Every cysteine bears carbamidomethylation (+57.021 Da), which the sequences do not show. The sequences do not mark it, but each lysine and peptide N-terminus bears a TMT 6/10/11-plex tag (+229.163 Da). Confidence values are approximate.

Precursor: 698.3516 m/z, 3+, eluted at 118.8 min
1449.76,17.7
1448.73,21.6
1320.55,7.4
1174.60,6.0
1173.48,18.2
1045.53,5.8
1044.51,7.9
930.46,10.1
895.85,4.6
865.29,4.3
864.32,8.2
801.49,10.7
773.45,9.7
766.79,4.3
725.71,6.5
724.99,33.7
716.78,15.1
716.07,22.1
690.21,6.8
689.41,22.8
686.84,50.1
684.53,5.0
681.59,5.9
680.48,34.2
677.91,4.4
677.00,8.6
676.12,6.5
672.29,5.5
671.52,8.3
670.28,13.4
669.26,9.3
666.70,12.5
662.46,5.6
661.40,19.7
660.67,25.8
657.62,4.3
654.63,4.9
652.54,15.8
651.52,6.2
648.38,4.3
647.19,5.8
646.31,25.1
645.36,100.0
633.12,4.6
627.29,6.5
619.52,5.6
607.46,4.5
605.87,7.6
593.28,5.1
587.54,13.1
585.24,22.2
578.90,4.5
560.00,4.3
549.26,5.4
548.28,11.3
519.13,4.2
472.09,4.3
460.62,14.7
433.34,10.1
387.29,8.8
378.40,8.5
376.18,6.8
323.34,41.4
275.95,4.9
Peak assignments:
376.18,y1
433.34,y2
548.28,y3
645.36,y4
323.34,y4 2+
773.45,y5
387.29,y5 2+
585.24,b3
801.49,b5
930.46,b6
1044.51,b7
1173.48,b8
587.54,b8 2+
1320.55,b9
660.67,b9 2+
1448.73,b10
724.99,b10 2+
627.29,y4-H2O
716.07,b10-H2O 2+
549.26,y3 M+1
646.31,y4 M+1
1045.53,b7 M+1
1174.60,b8 M+1
1449.76,b10 M+1
Assignment: EILSEENEM[Oxidation]QPN[Deamidated]GK [very strong, 98%]
Formula: C82[13C]8H147N19[15N]2O33S
Calculated mass: 2092.0400 Da
Bond coverage: 10 of 13
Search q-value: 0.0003
From protein: Long-chain-fatty-acid--CoA ligase 4 (Acsl4, O35547)
Residues: 100-113
Organism: Rattus norvegicus
Neutral mass: 2092.033 Da
Stretches of unproven order: E1-L3, S4-E5

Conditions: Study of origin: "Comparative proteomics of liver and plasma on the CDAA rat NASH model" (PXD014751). Sample organism: Rattus norvegicus. Recorded for this sample: strain: Han Wistar (RjHan:WI); time: 12 weeks on diet; diet: CDAA and CSAA animals mixed in one TMT plex. The digestion used trypsin. Fragmentation was carried out by CID, with Orbitrap Fusion Lumos as the instrument. Expect fragment mass errors of up to 0.5 m/z.